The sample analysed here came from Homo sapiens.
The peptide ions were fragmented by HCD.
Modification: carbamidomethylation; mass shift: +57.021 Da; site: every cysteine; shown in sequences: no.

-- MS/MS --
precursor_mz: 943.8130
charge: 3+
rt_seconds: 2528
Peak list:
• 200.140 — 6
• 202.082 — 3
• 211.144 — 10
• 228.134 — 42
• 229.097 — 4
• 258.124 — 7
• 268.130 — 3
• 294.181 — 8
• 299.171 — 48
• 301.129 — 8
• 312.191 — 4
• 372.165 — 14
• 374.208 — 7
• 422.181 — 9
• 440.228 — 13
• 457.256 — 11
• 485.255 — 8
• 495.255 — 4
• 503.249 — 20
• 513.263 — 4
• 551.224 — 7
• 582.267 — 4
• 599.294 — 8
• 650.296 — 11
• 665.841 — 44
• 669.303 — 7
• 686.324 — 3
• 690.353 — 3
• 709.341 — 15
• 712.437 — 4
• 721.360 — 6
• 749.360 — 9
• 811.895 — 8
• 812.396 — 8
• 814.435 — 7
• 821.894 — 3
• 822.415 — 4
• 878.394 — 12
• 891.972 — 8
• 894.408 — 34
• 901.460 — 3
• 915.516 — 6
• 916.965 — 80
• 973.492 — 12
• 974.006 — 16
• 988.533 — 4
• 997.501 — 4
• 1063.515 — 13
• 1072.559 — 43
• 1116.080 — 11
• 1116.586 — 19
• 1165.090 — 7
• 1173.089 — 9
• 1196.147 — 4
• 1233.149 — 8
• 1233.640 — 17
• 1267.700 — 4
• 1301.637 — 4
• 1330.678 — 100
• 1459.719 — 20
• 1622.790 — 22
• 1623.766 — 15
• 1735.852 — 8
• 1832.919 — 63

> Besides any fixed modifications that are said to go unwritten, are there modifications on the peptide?
No modification to report.

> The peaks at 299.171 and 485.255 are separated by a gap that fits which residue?
Spacing 186.084 -> tryptophan (W), residue mass 186.079.

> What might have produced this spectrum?
INAWNSPTLPIYEPGLKEVVESCRG, 0.99

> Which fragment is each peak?
1330.678 y12 | 916.965 y16^2 | 1832.919 y16 | 299.171 b3 | 665.841 y12^2 | 1072.559 y19^2 | 228.134 b2 | 1622.790 y14 | 503.249 PIYE internal | 1459.719 y13 | 1116.586 y20^2 13C | 1233.640 y11 | 372.165 NAW internal | 1063.515 y9 | 973.492 y17^2 | 1116.080 y20^2 | 457.256 a4 | 211.144 LP internal | 1173.089 y21^2 | 812.396 y14^2 13C | 301.129 WN internal | 485.255 b4 | 294.181 PTL-H2O internal | 599.294 b5 | 811.895 y14^2 | 1735.852 y15 | 374.208 PIY internal | 258.124 AW internal | 669.303 b6-NH3 | 200.140 a2 | 721.360 y13-H2O^2 | 1301.637 y23^2 | 312.191 PTL internal | 582.267 b5-NH3 | 997.501 b9 | 686.324 b6 | 202.082 NS internal

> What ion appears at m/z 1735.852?
The identity of the m/z 1735.852 peak is y15: the last 15 residues (IYEPGLKEVVESCRG), charge 1+.

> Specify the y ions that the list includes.
y9, y11, y12, y13, y14, y15, y16, y17, y19, y20, y21 and y23.

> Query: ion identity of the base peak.
The m/z 1330.678 peak is y12, meaning the last 12 residues (PGLKEVVESCRG), charge 1+.

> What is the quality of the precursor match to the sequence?
The deviation from the calculated m/z of 943.8128 is +0.2 ppm.